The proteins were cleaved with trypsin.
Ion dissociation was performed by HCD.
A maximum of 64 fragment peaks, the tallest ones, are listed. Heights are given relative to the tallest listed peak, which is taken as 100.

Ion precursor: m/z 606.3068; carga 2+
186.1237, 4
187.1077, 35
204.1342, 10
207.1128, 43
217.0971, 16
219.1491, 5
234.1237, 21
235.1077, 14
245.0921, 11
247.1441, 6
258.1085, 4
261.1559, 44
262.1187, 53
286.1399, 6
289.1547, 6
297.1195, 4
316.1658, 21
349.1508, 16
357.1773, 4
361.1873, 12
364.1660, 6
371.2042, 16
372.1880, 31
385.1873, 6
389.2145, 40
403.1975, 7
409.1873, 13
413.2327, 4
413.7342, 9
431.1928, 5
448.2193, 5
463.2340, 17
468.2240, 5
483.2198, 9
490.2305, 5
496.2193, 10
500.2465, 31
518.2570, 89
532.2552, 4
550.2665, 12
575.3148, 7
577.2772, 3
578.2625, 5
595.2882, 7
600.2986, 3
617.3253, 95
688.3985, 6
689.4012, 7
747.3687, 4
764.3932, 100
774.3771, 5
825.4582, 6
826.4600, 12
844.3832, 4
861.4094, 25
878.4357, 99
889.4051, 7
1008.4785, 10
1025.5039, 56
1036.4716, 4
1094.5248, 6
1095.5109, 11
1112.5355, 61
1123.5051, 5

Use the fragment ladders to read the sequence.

At charge 2+, a precursor m/z of 606.3068 gives a neutral mass of 1210.599 Da.

The y ladder begins at 19.018 (water plus a proton) and is read from the C-terminus:
y2 204.1342: +185.1164 = a gap that may be G + K (this step gives no order)
y3 261.1559: +57.0217 = G
y4 389.2145: +128.0586 = Q
y5 518.2570: +129.0425 = E
y6 617.3253: +99.0683 = V
y7 764.3932: +147.0679 = F
y8 878.4357: +114.0425 = N
y9 1025.5039: +147.0682 = F
y10 1112.5355: +87.0316 = S
Last y ion to MH+: 99.07 = V

In the b series, reading runs from the N-terminus and begins at a proton (1.007):
b2 187.1077: +186.1004 = a gap that may be S + V (this step gives no order)
b4 448.2193: +261.1116 = a gap that may be F + N (this step gives no order)
b5 595.2882: +147.0689 = F
b(n) 1008.4785: +413.1903 = an unassigned stretch
The gap from the last b ion to the whole peptide (MH+, less water) is 185.12, which corresponds to a gap that may be G + K (this step gives no order)

Partial sequence: VSFNFVEQG(185.1164 Da).

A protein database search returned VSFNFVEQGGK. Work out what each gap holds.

GK weighs 185.116, for the gap of 185.1164.
Its calculated mass is 1210.598 Da, and the precursor gives 1210.599.

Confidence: 99%
Peak annotations:
* 764.3932 = y(7)
* 878.4357 = y(8)
* 617.3253 = y(6)
* 518.2570 = y(5)
* 1112.5355 = y(10)
* 1025.5039 = y(9)
* 262.1187 = int(FN)
* 261.1559 = y(3)
* 207.1128 = int(SF-CO)
* 389.2145 = y(4)
* 187.1077 = b(2)
* 372.1880 = y(4)-NH3
* 500.2465 = y(5)-H2O
* 861.4094 = y(8)-NH3
* 234.1237 = int(FN-CO)
* 316.1658 = b(3)-H2O
* 371.2042 = y(4)-H2O
* 217.0971 = int(SF-H2O)
* 349.1508 = int(SFN)
* 235.1077 = int(SF)
* 409.1873 = int(FNF)
* 361.1873 = int(NFV)
* 1095.5109 = y(10)-NH3
* 204.1342 = y(2)
* 496.2193 = int(SFNF)
* 1008.4785 = b(9)
* 595.2882 = b(5)
* 1094.5248 = y(10)-H2O
* 247.1441 = int(FV)
* 431.1928 = b(4)-NH3
* 219.1491 = int(FV-CO)
* 578.2625 = b(5)-NH3
* 448.2193 = b(4)
* 490.2305 = int(NFVE)
* 186.1237 = y(2)-H2O
* 357.1773 = int(VEQ)
* 258.1085 = int(EQ)
* 747.3687 = y(7)-NH3
* 577.2772 = b(5)-H2O
* 600.2986 = y(6)-NH3